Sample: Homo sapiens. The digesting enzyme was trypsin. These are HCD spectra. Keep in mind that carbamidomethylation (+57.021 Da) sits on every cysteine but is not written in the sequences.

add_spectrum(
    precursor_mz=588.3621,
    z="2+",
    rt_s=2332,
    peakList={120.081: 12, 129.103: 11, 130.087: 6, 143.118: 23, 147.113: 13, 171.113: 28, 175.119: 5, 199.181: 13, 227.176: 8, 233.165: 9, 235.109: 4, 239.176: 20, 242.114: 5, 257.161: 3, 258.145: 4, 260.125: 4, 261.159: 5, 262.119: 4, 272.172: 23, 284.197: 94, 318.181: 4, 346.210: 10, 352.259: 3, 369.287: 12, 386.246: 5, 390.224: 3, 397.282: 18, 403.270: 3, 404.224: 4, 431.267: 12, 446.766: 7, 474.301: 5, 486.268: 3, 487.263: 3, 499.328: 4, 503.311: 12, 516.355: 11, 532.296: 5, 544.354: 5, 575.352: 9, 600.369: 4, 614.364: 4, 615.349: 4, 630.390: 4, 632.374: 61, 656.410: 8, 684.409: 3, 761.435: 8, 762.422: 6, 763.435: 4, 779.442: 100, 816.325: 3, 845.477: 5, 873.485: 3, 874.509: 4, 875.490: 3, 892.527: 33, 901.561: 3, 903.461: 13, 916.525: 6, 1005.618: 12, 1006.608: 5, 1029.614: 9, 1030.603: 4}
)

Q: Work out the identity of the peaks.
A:
y1 +K	147.11
y3 +AQ	346.21
y4 +K	474.30
y5 +T	575.35
y6 +G	632.37
y7 +F	779.44
y7++	390.22
y8 +L	892.53
y8++	446.77
y9 +L	1005.62
y9++	503.31
b2 +GI	171.11
b3 +L	284.20
b4 +L	397.28
b5 +F	544.35
b9	901.56
b10 +Q	1029.61
y1-H2O	129.10
y1-NH3	130.09
y2-H2O	257.16
y2-NH3	258.15
y6-H2O	614.36
y6-NH3	615.35
y7-H2O	761.44
y7-NH3	762.42
y8-H2O	874.51
b7-H2O	684.41
a2	143.12
a4	369.29
a5	516.36
internal IL-CO	199.18
internal IL	227.18
internal LF-CO	233.17
internal LF	261.16
internal LFG	318.18
internal LLFG	431.27
imm F	120.08

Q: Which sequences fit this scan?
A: GILLFGTKAQK
P(correct): 0.99